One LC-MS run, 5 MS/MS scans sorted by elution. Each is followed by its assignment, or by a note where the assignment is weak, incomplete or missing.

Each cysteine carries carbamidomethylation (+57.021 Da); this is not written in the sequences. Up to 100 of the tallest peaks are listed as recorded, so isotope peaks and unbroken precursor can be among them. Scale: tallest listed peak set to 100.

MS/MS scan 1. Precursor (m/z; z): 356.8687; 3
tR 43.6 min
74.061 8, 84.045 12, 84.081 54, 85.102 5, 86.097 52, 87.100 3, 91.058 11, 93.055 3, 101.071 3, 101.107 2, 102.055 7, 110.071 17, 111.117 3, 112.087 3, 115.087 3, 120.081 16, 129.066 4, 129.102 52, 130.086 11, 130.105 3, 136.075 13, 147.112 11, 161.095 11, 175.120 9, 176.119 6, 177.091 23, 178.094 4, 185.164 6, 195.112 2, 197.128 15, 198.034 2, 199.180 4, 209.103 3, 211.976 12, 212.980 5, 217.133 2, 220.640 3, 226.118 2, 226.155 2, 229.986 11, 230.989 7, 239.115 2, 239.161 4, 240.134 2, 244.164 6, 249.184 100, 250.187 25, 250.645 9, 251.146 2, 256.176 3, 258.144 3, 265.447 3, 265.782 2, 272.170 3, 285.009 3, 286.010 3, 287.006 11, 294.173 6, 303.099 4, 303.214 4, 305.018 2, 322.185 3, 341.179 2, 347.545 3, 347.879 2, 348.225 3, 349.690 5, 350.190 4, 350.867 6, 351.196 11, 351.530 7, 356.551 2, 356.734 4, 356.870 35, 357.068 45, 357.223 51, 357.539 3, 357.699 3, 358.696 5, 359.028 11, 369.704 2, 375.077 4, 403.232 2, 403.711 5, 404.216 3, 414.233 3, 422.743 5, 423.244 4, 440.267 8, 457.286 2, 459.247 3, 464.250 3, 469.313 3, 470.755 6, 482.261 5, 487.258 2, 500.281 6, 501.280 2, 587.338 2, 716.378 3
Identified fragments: 147.112 y1, 74.061 y1(2+), 303.214 y2, 440.267 y3, 220.640 y3(2+), 587.338 y4, 294.173 y4(2+), 716.378 y5, 358.696 y5(2+), 422.743 y6(2+), 482.261 b4, 129.102 y1-H2O, 130.086 y1-NH3, 349.690 y5-H2O(2+), 414.233 y6-NH3(2+), 464.250 b4-H2O, 84.045 a1, 197.128 a2, 350.867 precursor-H2O(3+), 351.196 precursor-NH3(3+), 356.870 precursor(3+), 84.081 immonium K-NH3, 86.097 immonium L/I, 101.071 immonium Q, 101.107 immonium K, 102.055 immonium E, 110.071 immonium H, 112.087 immonium R-NH3, 120.081 immonium F, 87.100 immonium L/I isotope, 130.105 y1-H2O isotope, 351.530 precursor-NH3(3+) isotope, 423.244 y6(2+) isotope
Ranked matches:
- (pyro)-QIKEFHRK | high, 98%

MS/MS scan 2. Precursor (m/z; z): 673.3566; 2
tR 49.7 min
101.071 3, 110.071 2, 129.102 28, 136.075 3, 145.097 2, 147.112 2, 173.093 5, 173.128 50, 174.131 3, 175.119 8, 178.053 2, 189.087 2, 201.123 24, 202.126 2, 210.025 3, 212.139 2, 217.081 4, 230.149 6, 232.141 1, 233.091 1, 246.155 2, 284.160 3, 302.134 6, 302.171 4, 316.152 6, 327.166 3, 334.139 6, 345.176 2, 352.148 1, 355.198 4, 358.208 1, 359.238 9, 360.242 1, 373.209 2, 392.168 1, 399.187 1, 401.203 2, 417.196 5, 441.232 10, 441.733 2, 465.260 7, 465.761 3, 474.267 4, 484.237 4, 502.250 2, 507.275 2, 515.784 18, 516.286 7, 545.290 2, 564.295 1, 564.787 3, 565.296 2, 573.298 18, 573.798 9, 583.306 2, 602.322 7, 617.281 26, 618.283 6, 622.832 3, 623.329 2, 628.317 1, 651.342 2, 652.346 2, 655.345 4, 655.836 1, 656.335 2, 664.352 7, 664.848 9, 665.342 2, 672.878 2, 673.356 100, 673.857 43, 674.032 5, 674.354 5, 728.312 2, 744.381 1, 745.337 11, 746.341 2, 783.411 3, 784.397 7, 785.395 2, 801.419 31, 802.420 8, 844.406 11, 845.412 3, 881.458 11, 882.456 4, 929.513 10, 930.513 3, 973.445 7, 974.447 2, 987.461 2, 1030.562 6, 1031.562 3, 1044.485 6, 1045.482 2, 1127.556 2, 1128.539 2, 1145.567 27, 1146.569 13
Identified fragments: 175.119 y1, 246.155 y2, 359.238 y3, 474.267 y4, 602.322 y5, 801.419 y7, 929.513 y8, 465.260 y8(2+), 1030.562 y9, 515.784 y9(2+), 573.298 y10(2+), 622.832 y11(2+), 201.123 b2, 316.152 b3, 417.196 b4, 545.290 b5, 744.381 b7, 987.461 b9, 783.411 y7-H2O, 784.397 y7-NH3, 507.275 y9-NH3(2+), 564.295 y10-H2O(2+), 564.787 y10-NH3(2+), 399.187 b4-H2O, 655.345 b6-H2O, 173.128 a2, 664.352 precursor-H2O(2+), 664.848 precursor-NH3(2+), 673.356 precursor(2+), 189.087 int(DT-CO), 212.139 int(TK-H2O), 217.081 int(DT), 230.149 int(TK), 327.166 int(DTK-H2O), 345.176 int(DTK), 358.208 int(TKQ), 101.071 immonium Q, 174.131 a2 isotope, 202.126 b2 isotope, 360.242 y3 isotope, 465.761 y8(2+) isotope, 516.286 y9(2+) isotope, 573.798 y10(2+) isotope, 623.329 y11(2+) isotope, 673.857 precursor(2+) isotope, 674.354 precursor(2+) 2nd isotope, 785.395 y7-NH3 isotope, 802.420 y7 isotope, 930.513 y8 isotope, 1031.562 y9 isotope
Ranked matches:
- TVDTKQAQDLAR | high, 99%

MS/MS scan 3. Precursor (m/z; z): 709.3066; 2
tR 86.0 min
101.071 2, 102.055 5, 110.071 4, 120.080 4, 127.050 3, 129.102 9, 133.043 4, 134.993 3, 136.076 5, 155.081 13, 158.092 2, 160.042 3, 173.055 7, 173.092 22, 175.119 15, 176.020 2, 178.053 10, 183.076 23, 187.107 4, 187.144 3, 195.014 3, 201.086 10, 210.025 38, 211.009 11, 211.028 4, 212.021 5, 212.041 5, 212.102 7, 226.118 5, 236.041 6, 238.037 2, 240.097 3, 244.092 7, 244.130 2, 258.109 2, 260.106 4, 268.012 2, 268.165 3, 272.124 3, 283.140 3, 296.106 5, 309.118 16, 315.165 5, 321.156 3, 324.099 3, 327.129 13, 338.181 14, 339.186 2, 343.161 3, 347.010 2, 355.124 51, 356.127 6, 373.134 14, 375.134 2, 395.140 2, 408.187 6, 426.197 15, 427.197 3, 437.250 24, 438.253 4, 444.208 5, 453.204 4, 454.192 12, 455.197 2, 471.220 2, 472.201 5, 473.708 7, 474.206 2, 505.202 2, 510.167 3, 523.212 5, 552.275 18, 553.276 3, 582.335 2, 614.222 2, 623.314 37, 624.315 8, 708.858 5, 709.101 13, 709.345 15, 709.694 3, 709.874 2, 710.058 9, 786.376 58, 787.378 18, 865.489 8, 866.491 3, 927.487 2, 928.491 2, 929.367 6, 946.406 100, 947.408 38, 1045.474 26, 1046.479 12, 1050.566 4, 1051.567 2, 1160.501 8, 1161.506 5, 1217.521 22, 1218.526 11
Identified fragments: 175.119 y1, 338.181 y2, 437.250 y3, 552.275 y4, 623.314 y5, 786.376 y6, 946.406 y7, 473.708 y7(2+), 1045.474 y8, 1160.501 y9, 1217.521 y10, 201.086 b2, 258.109 b3, 373.134 b4, 472.201 b5, 158.092 y1-NH3, 321.156 y2-NH3, 183.076 b2-H2O, 240.097 b3-H2O, 355.124 b4-H2O, 454.192 b5-H2O, 614.222 b6-H2O, 102.055 a1, 173.092 a2, 444.208 a5, 173.055 int(GD), 244.092 int(AGD), 260.106 int(VC), 272.124 int(GDV), 296.106 int(CY-CO), 324.099 int(CY), 343.161 int(AGDV), 375.134 int(DVC), 395.140 int(CYA), 510.167 int(CYAD), 133.043 immonium C(cam), 136.076 immonium Y, 339.186 y2 isotope, 356.127 b4-H2O isotope, 438.253 y3 isotope, 455.197 b5-H2O isotope, 474.206 y7(2+) isotope, 553.276 y4 isotope, 624.315 y5 isotope, 787.378 y6 isotope, 947.408 y7 isotope, 1046.479 y8 isotope, 1161.506 y9 isotope, 1218.526 y10 isotope
Ranked matches:
- EAGDVCYADVYR | high, 99%

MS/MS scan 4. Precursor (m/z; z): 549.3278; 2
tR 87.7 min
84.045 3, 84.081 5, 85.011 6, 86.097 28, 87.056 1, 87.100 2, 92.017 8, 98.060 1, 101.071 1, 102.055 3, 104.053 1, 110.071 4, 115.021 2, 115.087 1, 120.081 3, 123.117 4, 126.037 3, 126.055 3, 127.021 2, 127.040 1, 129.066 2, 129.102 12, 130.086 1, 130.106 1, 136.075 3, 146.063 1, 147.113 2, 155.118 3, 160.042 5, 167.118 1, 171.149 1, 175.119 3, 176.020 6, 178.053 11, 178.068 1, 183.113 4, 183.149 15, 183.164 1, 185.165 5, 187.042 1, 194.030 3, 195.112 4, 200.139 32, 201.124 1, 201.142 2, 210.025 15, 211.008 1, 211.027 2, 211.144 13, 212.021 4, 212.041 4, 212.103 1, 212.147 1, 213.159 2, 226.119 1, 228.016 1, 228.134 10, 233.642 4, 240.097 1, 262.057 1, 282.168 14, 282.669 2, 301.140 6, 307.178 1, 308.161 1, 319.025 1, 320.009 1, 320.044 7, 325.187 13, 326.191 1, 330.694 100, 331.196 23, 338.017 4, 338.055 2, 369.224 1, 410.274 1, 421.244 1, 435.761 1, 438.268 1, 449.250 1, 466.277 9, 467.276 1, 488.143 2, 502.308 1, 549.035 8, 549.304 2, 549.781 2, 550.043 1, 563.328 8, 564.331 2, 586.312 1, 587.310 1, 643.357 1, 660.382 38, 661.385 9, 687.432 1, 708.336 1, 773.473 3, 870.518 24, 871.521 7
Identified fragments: 175.119 y1, 870.518 y7, 435.761 y7(2+), 228.134 b2, 325.187 b3, 307.178 b3-H2O, 308.161 b3-NH3, 101.071 a1, 200.139 a2, 84.045 immonium Q-NH3, 84.081 immonium K-NH3, 201.142 a2 isotope, 326.191 b3 isotope, 871.521 y7 isotope
Ranked matches:
- QVPVKKDQR | very low, 25%

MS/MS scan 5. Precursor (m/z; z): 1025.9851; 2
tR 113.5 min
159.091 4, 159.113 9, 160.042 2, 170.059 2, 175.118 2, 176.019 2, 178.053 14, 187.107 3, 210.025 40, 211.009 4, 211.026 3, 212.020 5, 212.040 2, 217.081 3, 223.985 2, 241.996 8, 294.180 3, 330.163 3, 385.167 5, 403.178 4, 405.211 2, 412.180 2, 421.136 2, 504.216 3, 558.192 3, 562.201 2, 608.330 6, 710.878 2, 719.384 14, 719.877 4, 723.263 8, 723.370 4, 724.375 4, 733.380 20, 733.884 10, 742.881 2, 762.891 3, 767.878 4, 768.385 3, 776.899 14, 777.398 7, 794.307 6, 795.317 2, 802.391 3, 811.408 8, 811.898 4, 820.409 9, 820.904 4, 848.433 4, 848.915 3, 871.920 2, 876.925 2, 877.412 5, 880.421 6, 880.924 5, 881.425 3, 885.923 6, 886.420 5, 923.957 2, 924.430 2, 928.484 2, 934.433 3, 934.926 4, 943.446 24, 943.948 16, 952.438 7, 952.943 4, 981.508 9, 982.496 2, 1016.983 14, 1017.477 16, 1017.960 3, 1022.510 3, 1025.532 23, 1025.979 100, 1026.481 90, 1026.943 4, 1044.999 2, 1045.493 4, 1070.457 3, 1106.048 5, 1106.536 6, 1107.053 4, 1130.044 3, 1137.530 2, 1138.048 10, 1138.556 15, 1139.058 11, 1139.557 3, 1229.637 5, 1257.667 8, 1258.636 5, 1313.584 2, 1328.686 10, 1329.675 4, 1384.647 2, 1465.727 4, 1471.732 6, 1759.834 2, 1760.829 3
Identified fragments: 723.263 y6, 794.307 y7, 1070.457 y9, 1313.584 y11, 877.412 y15(2+), 412.180 b4, 981.508 b9, 1257.667 b11, 1328.686 b12, 1465.727 b13, 733.380 b13(2+), 776.899 b14(2+), 820.409 b15(2+), 885.923 b16(2+), 943.446 b17(2+), 767.878 b14-H2O(2+), 811.408 b15-H2O(2+), 811.898 b15-NH3(2+), 876.925 b16-H2O(2+), 934.433 b17-H2O(2+), 934.926 b17-NH3(2+), 1016.983 precursor-H2O(2+), 1025.979 precursor(2+), 421.136 int(SSMD), 733.884 b13(2+) isotope, 768.385 b14-H2O(2+) isotope, 777.398 b14(2+) isotope, 795.317 y7 isotope, 820.904 b15(2+) isotope, 886.420 b16(2+) isotope, 943.948 b17(2+) isotope, 1017.477 precursor-H2O(2+) isotope, 1026.481 precursor(2+) isotope
Ranked matches:
- (pyro)-QVSNIGRKDYLAHSSMDF | high, 99%

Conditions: Species in the dataset: Homo sapiens and Mus musculus. The proteins were cleaved with trypsin. Mass spectrometer used: Q Exactive.